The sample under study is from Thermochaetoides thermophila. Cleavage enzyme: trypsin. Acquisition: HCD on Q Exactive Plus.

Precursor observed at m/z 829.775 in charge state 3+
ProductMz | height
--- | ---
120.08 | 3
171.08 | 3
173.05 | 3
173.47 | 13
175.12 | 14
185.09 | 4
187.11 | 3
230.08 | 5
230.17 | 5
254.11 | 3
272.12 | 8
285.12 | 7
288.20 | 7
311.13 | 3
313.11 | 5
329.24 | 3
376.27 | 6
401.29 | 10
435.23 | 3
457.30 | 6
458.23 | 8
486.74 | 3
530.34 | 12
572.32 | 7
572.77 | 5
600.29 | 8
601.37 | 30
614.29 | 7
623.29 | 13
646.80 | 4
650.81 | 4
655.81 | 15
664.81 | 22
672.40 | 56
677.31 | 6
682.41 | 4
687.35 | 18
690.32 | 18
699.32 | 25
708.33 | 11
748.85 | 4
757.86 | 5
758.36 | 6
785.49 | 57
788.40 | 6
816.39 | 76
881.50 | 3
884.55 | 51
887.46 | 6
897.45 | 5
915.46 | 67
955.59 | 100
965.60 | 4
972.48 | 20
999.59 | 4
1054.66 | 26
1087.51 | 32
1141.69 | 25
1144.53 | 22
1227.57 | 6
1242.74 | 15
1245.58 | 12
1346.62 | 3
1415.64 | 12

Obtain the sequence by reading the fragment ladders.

The neutral mass calculated from the precursor m/z 829.775 and charge 3+ is 2486.303 Da.

Beginning at water plus a proton (19.018), read the y ions from the C-terminus:
y1 175.12: +156.10 = R
y2 288.20: +113.08 = L/I
y3 401.29: +113.09 = L/I
y5 601.37: +200.08 = a gap (could be A + E, in either order)
y6 672.40: +71.03 = A
y7 785.49: +113.09 = L/I
y8 884.55: +99.06 = V
y9 955.59: +71.04 = A
y10 1054.66: +99.07 = V
y11 1141.69: +87.03 = S
y12 1242.74: +101.05 = T
Gap between the last y ion and the whole peptide (MH+): 1244.57 = a stretch of undetermined residues

Take a proton (1.007) as the start and read the b series from the N-terminus:
b1 329.24: +328.23 = V with the terminal +229.16
b2 457.30: +128.06 = Q
b3 572.32: +115.02 = D
b4 687.35: +115.03 = D
b5 816.39: +129.04 = E
b6 915.46: +99.07 = V
b7 972.48: +57.02 = G
b8 1087.51: +115.03 = D
b9 1144.53: +57.02 = G
b10 1245.58: +101.05 = T
b11 1346.62: +101.04 = T

Together the steps give [+229.1629]-VQDDEVGDGTTSVAVLA<200.08>LLR, with each open stretch written as its mass. Any L could be I.

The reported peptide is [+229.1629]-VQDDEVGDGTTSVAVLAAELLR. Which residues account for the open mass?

200.08: AE, 200.080 by calculation
Calculated mass 2486.307 Da; observed 2486.303 Da.

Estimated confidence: 99%
Fragment ions:
173.05,int. GD
175.12,y1
187.11,int. SV
230.08,int. GDG
230.17,whole tag
272.12,int. VGD
288.20,y2
329.24,b1
401.29,y3
457.30,b2
572.32,b3
601.37,y5
672.40,y6
687.35,b4
785.49,y7
788.40,a5
816.39,b5
884.55,y8
887.46,a6
897.45,b6-H2O
915.46,b6
955.59,y9
972.48,b7
1054.66,y10
1087.51,b8
1141.69,y11
1144.53,b9
1227.57,b10-H2O
1242.74,y12
1245.58,b10
1346.62,b11
1415.64,b12-H2O